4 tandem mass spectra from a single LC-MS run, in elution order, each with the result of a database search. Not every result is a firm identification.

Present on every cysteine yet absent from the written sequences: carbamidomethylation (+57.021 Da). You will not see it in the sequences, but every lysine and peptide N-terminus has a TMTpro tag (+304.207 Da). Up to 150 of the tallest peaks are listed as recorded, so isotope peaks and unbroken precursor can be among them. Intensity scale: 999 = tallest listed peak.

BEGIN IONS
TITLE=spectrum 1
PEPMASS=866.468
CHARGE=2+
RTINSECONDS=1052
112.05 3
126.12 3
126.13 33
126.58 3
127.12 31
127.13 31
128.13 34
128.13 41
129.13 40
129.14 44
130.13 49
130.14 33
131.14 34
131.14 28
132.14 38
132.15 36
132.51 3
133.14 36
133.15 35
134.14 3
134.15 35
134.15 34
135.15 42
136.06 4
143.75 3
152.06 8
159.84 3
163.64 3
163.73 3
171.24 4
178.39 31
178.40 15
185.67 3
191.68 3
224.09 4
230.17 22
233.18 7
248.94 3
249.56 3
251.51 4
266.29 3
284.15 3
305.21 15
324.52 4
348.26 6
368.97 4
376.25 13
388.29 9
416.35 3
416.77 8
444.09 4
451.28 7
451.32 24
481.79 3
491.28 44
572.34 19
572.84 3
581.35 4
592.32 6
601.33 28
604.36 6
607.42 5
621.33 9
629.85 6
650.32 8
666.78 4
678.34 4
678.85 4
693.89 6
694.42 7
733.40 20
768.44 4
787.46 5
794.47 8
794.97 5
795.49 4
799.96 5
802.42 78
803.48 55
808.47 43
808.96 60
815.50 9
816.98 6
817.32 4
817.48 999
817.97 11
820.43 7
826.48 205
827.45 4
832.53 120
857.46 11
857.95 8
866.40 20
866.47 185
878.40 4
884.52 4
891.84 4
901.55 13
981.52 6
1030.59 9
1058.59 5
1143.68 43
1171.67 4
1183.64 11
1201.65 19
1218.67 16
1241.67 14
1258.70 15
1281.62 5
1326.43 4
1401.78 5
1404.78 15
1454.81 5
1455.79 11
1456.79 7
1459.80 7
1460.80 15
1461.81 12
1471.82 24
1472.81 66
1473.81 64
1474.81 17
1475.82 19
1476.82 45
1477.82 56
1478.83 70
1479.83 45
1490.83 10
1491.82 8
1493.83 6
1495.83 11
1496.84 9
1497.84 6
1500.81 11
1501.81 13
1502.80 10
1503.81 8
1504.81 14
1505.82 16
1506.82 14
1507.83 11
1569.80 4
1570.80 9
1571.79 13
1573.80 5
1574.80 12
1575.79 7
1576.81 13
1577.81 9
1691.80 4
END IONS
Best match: ADLES[Phospho]PQRK 99%
Modified residues: phosphorylation on S5
Molecular formula: C59[13C]14H125N16[15N]4O25P
Calculated mass: 1730.9213 Da
Bonds covered: 7 of 8
Fragment assignments: 451.32 (y1); 607.42 (y2); 832.53 (y4); 416.77 (y4^2); 1241.67 (y7); 621.33 (y7^2); 376.25 (b1); 491.28 (b2); 604.36 (b3); 733.40 (b4); 1281.62 (b8); 815.50 (y4-NH3); 901.55 (y5-H3PO4); 981.52 (y5-H2O); 451.28 (y5-H3PO4^2); 1030.59 (y6-H3PO4); 1143.68 (y7-H3PO4); 572.34 (y7-H3PO4^2); 1258.70 (y8-H3PO4); 629.85 (y8-H3PO4^2); 802.42 (b5-H3PO4); 1183.64 (b8-H3PO4); 592.32 (b8-H3PO4^2); 348.26 (a1); 817.48 (prec-H3PO4^2); 857.46 (prec-H2O^2); 866.47 (prec^2); 305.21 (cleaved tag); 126.12 (reporter); 126.13 (reporter); 127.12 (reporter); 127.13 (reporter); 128.13 (reporter); 128.13 (reporter); 129.13 (reporter); 129.14 (reporter); 130.13 (reporter); 130.14 (reporter); 131.14 (reporter); 131.14 (reporter); 132.14 (reporter); 132.15 (reporter); 133.14 (reporter); 133.15 (reporter); 134.14 (reporter); 134.15 (reporter); 134.15 (reporter); 135.15 (reporter); 572.84 (y7-H3PO4^2 13C); 817.97 (prec-H3PO4^2 13C); 857.95 (prec-H2O^2 13C)

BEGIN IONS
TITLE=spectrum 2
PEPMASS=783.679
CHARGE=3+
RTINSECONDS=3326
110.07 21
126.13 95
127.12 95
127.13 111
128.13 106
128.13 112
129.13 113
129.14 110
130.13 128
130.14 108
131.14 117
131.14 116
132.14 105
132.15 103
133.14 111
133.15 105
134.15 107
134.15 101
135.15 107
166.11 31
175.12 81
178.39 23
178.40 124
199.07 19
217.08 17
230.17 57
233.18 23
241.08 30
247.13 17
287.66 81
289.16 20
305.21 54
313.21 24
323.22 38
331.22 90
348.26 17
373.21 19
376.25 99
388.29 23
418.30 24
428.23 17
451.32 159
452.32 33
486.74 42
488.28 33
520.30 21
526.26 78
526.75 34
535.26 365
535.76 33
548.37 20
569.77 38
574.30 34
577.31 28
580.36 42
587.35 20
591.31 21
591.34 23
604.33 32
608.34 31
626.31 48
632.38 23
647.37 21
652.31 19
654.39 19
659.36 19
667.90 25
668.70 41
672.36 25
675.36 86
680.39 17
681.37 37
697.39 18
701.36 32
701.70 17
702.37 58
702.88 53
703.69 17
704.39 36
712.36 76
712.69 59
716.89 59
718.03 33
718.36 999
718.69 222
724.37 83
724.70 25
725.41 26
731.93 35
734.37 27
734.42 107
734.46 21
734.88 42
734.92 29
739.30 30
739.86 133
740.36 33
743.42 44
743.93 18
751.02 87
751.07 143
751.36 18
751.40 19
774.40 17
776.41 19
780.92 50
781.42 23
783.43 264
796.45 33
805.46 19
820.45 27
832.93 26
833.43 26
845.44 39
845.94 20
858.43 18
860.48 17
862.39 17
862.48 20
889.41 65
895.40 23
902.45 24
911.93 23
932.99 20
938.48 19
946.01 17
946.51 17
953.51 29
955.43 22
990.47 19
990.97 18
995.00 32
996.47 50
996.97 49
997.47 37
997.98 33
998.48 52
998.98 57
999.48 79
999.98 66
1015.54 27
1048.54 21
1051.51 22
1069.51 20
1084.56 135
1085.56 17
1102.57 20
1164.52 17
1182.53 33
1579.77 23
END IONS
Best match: APSDTGS[Phospho]LS[Phospho]PPWDQDRR 90% / APSDT[Phospho]GSLS[Phospho]PPWDQDRR 5%
Modified residues: phosphorylation on S7 and phosphorylation on S9
Molecular formula: C87[13C]7H148N26[15N]2O38P2
Calculated mass: 2348.0160 Da
Bonds covered: 8 of 16
Fragment assignments for the leading candidate: 175.12 (y1); 331.22 (y2); 166.11 (y2^2); 574.30 (y4); 287.66 (y4^2); 486.74 (y7^2); 1069.51 (y8); 535.26 (y8^2); 376.25 (b1); 675.36 (b4); 776.41 (b5); 313.21 (y2-H2O); 428.23 (y3-H2O); 955.43 (y7-NH3); 1051.51 (y8-H2O); 526.26 (y8-H2O^2); 526.75 (y8-NH3^2); 569.77 (y9-H3PO4^2); 626.31 (y10-H3PO4^2); 902.45 (b7-H3PO4); 1015.54 (b8-H3PO4); 1182.53 (b9-H3PO4); 348.26 (a1); 647.37 (a4); 751.02 (prec-H3PO4^3); 739.30 (int(PPWDQD)); 305.21 (cleaved tag); 126.13 (reporter); 127.12 (reporter); 127.13 (reporter); 128.13 (reporter); 128.13 (reporter); 129.13 (reporter); 129.14 (reporter); 130.13 (reporter); 130.14 (reporter); 131.14 (reporter); 131.14 (reporter); 132.14 (reporter); 132.15 (reporter); 133.14 (reporter); 133.15 (reporter); 134.15 (reporter); 134.15 (reporter); 135.15 (reporter); 535.76 (y8^2 13C); 751.36 (prec-H3PO4^3 13C)

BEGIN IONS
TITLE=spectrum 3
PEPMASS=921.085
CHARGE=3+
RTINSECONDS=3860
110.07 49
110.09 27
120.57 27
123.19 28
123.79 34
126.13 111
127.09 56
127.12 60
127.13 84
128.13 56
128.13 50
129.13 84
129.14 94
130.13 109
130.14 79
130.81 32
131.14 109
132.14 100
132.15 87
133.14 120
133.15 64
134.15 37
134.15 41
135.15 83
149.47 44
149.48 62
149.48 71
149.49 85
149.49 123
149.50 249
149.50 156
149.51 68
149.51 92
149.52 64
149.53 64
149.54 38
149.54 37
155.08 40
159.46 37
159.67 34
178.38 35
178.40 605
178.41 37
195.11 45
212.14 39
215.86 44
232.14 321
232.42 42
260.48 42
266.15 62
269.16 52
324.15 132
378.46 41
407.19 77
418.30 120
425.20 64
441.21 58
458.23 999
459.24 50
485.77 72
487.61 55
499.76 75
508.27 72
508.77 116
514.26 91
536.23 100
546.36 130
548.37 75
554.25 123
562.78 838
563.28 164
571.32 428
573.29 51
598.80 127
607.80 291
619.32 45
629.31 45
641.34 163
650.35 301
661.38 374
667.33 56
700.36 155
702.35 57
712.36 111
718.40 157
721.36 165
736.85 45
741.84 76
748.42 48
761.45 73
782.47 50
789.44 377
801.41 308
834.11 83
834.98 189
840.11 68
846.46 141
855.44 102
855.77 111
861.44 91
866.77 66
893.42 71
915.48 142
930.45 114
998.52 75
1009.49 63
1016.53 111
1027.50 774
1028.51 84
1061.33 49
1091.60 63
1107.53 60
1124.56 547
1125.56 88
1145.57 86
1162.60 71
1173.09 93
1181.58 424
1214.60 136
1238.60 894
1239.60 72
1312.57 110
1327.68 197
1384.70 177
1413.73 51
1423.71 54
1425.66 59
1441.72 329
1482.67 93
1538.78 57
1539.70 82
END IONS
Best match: LGADGAGS[Phospho]TES[Phospho]LGGPPETELPEGR 80% / LGADGAGST[Phospho]ES[Phospho]LGGPPETELPEGR 15%
Fragment assignments for the leading candidate: 232.14 (y2); 458.23 (y4); 571.32 (y5); 700.36 (y6); 801.41 (y7); 930.45 (y8); 1027.50 (y9); 514.26 (y9^2); 1124.56 (y10); 562.78 (y10^2); 1181.58 (y11); 1238.60 (y12); 418.30 (b1); 546.36 (b3); 661.38 (b4); 718.40 (b5); 789.44 (b6); 846.46 (b7); 441.21 (y4-NH3); 1009.49 (y9-H2O); 1107.53 (y10-NH3); 915.48 (b8-H3PO4); 1016.53 (b9-H3PO4); 1145.57 (b10-H3PO4); 1312.57 (b11-H3PO4); 1425.66 (b12-H3PO4); 1482.67 (b13-H3PO4); 1539.70 (b14-H3PO4); 761.45 (a6); 127.09 (int(GP-CO)); 155.08 (int(GP)); 195.11 (int(PP)); 324.15 (int(PPE)); 425.20 (int(PPET)); 554.25 (int(PPETE)); 667.33 (int(PPETEL)); 126.13 (reporter); 127.12 (reporter); 127.13 (reporter); 128.13 (reporter); 128.13 (reporter); 129.13 (reporter); 129.14 (reporter); 130.13 (reporter); 130.14 (reporter); 131.14 (reporter); 132.14 (reporter); 132.15 (reporter); 133.14 (reporter); 133.15 (reporter); 134.15 (reporter); 134.15 (reporter); 135.15 (reporter); 459.24 (y4 13C); 563.28 (y10^2 13C); 1028.51 (y9 13C); 1125.56 (y10 13C); 1239.60 (y12 13C)

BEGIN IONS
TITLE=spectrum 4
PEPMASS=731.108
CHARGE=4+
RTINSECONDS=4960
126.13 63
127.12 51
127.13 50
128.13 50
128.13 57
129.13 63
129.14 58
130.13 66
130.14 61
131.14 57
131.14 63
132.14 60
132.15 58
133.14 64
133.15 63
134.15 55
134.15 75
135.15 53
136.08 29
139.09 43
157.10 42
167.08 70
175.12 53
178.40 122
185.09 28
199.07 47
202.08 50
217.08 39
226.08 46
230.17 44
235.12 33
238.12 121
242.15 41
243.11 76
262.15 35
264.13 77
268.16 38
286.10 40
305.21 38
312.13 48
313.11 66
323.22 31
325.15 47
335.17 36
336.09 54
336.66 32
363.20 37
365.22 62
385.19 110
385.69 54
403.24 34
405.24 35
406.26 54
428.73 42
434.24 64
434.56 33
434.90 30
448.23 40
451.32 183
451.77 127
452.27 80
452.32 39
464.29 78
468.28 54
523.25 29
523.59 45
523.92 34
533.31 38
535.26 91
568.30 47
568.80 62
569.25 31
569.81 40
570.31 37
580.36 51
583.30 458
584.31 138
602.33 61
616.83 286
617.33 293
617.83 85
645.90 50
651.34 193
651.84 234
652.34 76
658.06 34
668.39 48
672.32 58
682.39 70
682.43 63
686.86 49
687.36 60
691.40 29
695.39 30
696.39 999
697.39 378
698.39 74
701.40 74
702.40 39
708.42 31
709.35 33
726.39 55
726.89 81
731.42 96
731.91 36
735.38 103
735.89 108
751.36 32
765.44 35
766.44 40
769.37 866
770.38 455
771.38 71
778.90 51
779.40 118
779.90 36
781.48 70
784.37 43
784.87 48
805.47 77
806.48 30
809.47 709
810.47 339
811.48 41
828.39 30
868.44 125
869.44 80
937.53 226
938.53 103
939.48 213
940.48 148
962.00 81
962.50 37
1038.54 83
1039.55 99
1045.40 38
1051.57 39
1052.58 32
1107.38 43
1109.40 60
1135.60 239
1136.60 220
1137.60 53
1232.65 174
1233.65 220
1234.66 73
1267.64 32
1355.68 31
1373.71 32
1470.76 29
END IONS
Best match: YDLIQNSESPAS[Phospho]PPVAVPHSWSR 99%
Modified residues: phosphorylation on S12
Molecular formula: C121[13C]7H195N32[15N]2O42P
Calculated mass: 2920.4081 Da
Bonds covered: 19 of 22
Fragment assignments: 175.12 (y1); 262.15 (y2); 448.23 (y3); 535.26 (y4); 672.32 (y5); 336.66 (y5^2); 769.37 (y6); 385.19 (y6^2); 868.44 (y7); 939.48 (y8); 1038.54 (y9); 1135.60 (y10); 568.30 (y10^2); 1232.65 (y11); 616.83 (y11^2); 784.37 (y14^2); 523.25 (y14^3); 468.28 (b1); 583.30 (b2); 696.39 (b3); 809.47 (b4); 937.53 (b5); 1051.57 (b6); 1267.64 (b8); 751.36 (y6-H2O); 651.34 (y12-H3PO4^2); 686.86 (y13-H3PO4^2); 735.38 (y14-H3PO4^2); 778.90 (y15-H3PO4^2); 668.39 (a3); 781.48 (a4); 157.10 (int(SP-CO)); 167.08 (int(SP-H2O)); 185.09 (int(SP)); 199.07 (int(SE-H2O)); 202.08 (int(NS)); 217.08 (int(SE)); 235.12 (int(PH)); 242.15 (int(IQ)); 243.11 (int(QN)); 268.16 (int(PVA)); 336.09 (int(PAS[Phospho])); 365.22 (int(PPVA)); 464.29 (int(PPVAV)); 136.08 (immonium Y); 305.21 (cleaved tag); 126.13 (reporter); 127.12 (reporter); 127.13 (reporter); 128.13 (reporter); 128.13 (reporter); 129.13 (reporter); 129.14 (reporter); 130.13 (reporter); 130.14 (reporter); 131.14 (reporter); 131.14 (reporter); 132.14 (reporter); 132.15 (reporter); 133.14 (reporter); 133.15 (reporter); 134.15 (reporter); 134.15 (reporter); 135.15 (reporter); 385.69 (y6^2 13C); 523.59 (y14^3 13C); 523.92 (y14^3 13C2); 568.80 (y10^2 13C); 584.31 (b2 13C); 617.33 (y11^2 13C); 617.83 (y11^2 13C2); 651.84 (y12-H3PO4^2 13C); 652.34 (y12-H3PO4^2 13C2); 687.36 (y13-H3PO4^2 13C); 697.39 (b3 13C); 698.39 (b3 13C2); 735.89 (y14-H3PO4^2 13C); 770.38 (y6 13C); 771.38 (y6 13C2); 784.87 (y14^2 13C); 810.47 (b4 13C); 811.48 (b4 13C2); 869.44 (y7 13C); 938.53 (b5 13C); 940.48 (y8 13C); 1039.55 (y9 13C); 1052.58 (b6 13C); 1136.60 (y10 13C); 1137.60 (y10 13C2); 1233.65 (y11 13C); 1234.66 (y11 13C2)

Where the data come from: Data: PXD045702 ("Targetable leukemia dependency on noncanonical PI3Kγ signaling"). Organism: Homo sapiens. Cleaved with trypsin. Mass spectrometer: Orbitrap Fusion Lumos. Fragmentation method: HCD.